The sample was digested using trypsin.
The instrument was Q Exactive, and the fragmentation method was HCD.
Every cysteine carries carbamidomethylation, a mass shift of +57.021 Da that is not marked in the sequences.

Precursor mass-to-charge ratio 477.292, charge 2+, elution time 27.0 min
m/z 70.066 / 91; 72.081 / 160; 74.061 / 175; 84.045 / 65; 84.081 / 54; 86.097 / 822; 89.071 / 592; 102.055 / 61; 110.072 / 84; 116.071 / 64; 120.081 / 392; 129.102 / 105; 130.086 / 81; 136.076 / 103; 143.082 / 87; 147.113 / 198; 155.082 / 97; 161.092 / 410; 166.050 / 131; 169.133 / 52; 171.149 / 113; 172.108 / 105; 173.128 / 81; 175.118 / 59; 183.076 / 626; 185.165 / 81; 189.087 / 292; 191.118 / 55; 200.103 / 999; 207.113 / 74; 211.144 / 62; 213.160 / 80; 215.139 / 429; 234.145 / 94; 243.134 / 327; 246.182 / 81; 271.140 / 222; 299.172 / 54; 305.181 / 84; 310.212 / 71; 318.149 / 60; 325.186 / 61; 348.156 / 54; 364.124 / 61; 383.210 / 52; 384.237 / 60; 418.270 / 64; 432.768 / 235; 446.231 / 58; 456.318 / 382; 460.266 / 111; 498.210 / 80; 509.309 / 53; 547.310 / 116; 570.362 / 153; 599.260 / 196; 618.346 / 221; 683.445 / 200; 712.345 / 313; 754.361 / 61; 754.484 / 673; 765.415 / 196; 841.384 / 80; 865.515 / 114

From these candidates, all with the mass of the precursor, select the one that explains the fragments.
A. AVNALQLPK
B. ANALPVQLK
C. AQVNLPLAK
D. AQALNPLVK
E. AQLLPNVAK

Pick D, AQALNPLVK. Ion matches (b and y): 1 for A, 1 for B, 4 for C, 8 for D and 3 for E.

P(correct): 0.99
Explained peaks: 200.10 is b2 | 86.10 is imm(L/I) | 754.48 is y7 | 183.08 is b2-NH3 | 456.32 is y4 | 271.14 is b3 | 683.45 is y6 | 147.11 is y1 | 72.08 is imm(V) | 570.36 is y5 | 865.52 is y8-NH3 | 172.11 is a2 | 129.10 is y1-H2O | 70.07 is imm(P) | 130.09 is y1-NH3 | 246.18 is y2 | 185.17 is internal LV-CO | 213.16 is internal LV | 310.21 is internal PLV | 84.05 is imm(Q-NH3) | 211.14 is internal PL | 325.19 is internal LNP | 299.17 is internal ALN | 84.08 is imm(K-NH3)
Another precursor seems to contribute: TSFAELASK, 2+, precursor 477.25. Ions: 189.09 is b2 | 234.15 is y2 | 305.18 is y3 | 547.31 is y5 | 618.35 is y6 | 765.42 is y7